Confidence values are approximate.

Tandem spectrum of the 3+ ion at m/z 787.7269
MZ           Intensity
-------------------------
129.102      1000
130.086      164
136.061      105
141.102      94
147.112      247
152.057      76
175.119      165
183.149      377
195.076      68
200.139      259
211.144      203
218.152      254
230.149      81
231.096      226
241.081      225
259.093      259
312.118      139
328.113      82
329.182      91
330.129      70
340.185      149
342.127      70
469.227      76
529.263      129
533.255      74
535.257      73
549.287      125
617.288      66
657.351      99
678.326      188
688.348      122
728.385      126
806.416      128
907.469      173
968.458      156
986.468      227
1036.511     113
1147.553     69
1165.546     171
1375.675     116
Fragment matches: 147.112 y1 +K; 218.152 y2 +A; 549.287 y5 +TTE; 678.326 y6 +E; 806.416 y7 +K; 907.469 y8 +T; 1036.511 y9 +E; 1165.546 y10 +E; 1375.675 y12 +PI; 688.348 y12(2+); 259.093 b2 +EE; 330.129 b3 +A; 986.468 b9; 129.102 y1-18; 130.086 y1-17; 200.139 y2-18; 329.182 y3-18; 1147.553 y10-18; 241.081 b2-18; 312.118 b3-18; 968.458 b9-18; 533.255 b10-18(2+); 231.096 a2; 183.149 internal PI-28; 211.144 internal PI; 230.149 internal TK; 340.185 internal PIE; 469.227 internal PIEE
What it could be:
1) EEAKKEEAAPIEETKETTEAK: 99%
Modified residues: none
Precursor mass error: -0.3 ppm
Matched intensity: 83%
Backbone bonds with an ion: 11 of 20
Neutral mass: 2360.159 Da
Order not fixed by the main ion series: K4-A9, P10-I11, T17-E19

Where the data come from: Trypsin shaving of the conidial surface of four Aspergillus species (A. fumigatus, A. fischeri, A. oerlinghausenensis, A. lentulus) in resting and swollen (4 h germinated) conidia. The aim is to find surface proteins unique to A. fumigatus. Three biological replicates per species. Recorded for this sample: material: conidial surface peptides (trypsin shaving); medium: potato dextrose agar. Digestion of the proteins employed trypsin. Data were collected on Q Exactive HF.